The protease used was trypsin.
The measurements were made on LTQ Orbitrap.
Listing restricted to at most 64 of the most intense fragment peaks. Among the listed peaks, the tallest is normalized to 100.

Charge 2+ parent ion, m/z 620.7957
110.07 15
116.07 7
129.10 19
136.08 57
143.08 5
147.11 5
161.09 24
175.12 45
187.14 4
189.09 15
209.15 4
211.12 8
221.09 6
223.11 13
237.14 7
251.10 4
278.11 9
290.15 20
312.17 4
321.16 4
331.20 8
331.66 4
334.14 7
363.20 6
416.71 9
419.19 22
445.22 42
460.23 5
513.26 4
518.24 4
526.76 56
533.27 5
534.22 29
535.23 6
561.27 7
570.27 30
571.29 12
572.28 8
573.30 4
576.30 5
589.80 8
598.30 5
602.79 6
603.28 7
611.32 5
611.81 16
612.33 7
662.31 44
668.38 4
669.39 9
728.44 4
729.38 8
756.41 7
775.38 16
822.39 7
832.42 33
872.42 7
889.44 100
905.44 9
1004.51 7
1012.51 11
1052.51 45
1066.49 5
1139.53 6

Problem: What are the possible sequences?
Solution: TSYGGLKDEDR, 99%

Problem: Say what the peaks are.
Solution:
Y immonium: 136.08
a2: 161.09
y1: 175.12
b2: 189.09
internal YGG: 278.11
y5++: 331.66
b3-H2O: 334.14
y7++: 416.71
y3: 419.19
y8++: 445.22
y9-NH3++: 518.24
y9++: 526.76
y4: 534.22
b6-H2O: 561.27
y10++: 570.27
y5: 662.31
b8: 822.39
y7: 832.42
y8-NH3: 872.42
y8: 889.44
y9: 1052.51
y10: 1139.53